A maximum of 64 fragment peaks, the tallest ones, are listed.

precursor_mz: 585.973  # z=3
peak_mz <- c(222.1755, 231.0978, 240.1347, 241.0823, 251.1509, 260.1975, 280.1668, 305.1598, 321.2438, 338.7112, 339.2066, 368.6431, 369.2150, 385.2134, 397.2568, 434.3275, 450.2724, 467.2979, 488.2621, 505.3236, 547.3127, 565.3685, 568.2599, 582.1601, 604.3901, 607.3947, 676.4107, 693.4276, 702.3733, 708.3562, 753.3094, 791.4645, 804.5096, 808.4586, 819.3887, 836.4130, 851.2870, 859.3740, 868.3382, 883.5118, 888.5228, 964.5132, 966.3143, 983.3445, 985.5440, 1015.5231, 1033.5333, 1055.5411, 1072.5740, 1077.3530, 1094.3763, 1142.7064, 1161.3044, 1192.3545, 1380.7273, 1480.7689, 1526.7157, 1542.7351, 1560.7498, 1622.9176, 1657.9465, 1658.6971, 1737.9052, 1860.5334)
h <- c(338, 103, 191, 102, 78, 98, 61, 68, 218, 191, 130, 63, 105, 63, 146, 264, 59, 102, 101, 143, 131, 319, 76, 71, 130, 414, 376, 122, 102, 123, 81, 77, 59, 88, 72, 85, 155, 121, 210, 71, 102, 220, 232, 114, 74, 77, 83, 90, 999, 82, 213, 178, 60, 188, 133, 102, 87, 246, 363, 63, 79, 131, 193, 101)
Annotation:
* 231.0978 = a2
* 241.0823 = b2-H2O
* 260.1975 = y2
* 338.7112 = y6-H3PO4(2+)
* 397.2568 = y3
* 467.2979 = int KPLQ
* 607.3947 = y5
* 676.4107 = y6-H3PO4
* 708.3562 = b6-H2O
* 804.5096 = y7-H3PO4
* 836.4130 = b7-H2O
* 964.5132 = b8-H2O
* 1142.7064 = y10-H3PO4
* 1480.7689 = y12-NH3
Proposed sequence: EEEKPLQKS(+79.97)PLHIK, probable, 90%
Modified residues: phosphorylation on S9 | Matched intensity: 24% | Bond coverage: 3 of 13 | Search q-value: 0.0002 | Protein match: Telomere-associated protein RIF1 (RIF1, Q5UIP0) | Position in protein: 1446-1459 | Organism: Homo sapiens | Measured neutral mass: 1754.897 Da | Residues the ladder does not order: E1-S9, P10-L11, I13-K14

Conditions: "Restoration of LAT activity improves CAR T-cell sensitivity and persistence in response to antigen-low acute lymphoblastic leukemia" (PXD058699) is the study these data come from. The sample was obtained from Homo sapiens. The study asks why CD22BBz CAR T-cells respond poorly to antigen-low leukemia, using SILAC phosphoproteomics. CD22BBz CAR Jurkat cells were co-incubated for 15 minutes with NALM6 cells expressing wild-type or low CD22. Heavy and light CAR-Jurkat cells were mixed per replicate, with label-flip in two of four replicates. Protein cleavage by trypsin. For these measurements the instrument was Q Exactive HF-X. Charge deconvolution was applied to those fragments whose charge was readable.